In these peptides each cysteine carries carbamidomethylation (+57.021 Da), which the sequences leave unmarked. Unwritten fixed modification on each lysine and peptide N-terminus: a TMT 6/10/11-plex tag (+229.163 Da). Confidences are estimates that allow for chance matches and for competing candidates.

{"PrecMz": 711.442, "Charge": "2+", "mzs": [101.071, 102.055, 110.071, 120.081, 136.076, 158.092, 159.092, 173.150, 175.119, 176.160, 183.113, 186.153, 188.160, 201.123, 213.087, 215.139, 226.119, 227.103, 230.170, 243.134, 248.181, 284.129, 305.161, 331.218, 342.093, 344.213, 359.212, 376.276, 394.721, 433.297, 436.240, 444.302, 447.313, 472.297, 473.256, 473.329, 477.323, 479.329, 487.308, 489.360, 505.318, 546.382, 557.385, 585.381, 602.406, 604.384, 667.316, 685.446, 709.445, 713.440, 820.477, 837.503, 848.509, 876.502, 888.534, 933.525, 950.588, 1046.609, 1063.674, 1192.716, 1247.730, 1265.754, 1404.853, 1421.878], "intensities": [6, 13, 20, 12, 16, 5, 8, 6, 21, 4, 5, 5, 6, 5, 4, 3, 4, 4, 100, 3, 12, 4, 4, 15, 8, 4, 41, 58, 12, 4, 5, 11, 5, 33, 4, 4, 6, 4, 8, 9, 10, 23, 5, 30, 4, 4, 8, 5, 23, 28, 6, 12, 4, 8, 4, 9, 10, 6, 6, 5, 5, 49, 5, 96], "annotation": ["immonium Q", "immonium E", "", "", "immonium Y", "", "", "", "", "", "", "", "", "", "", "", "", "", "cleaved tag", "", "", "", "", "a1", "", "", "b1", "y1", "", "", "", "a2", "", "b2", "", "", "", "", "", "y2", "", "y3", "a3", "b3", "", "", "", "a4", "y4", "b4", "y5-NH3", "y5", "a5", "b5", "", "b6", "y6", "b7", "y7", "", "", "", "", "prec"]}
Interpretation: ELLQYGLK
Confidence in the match: firm, 99%
Chemical formula: C61[13C]8H114N12[15N]2O17
Calculated mass: 1420.8695 Da
Explained intensity: 66%
Bonds covered: 7 of 7
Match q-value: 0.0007
Source protein: NBAS subunit of NRZ tethering complex (NBAS, A2RRP1)
Position in protein: 601-608
Taxon: Homo sapiens
Observed mass: 1420.869 Da

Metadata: The material is from Homo sapiens. Sample conditions: material: esophageal biopsy; multiplexed: Barrett's esophagus, paired adjacent normal and non-Barrett's control biopsies. Digestion protease: trypsin. Tandem mass spectra were obtained on Q Exactive HF-X. Where isotope peaks gave a fragment's charge, it was converted to its singly charged m/z.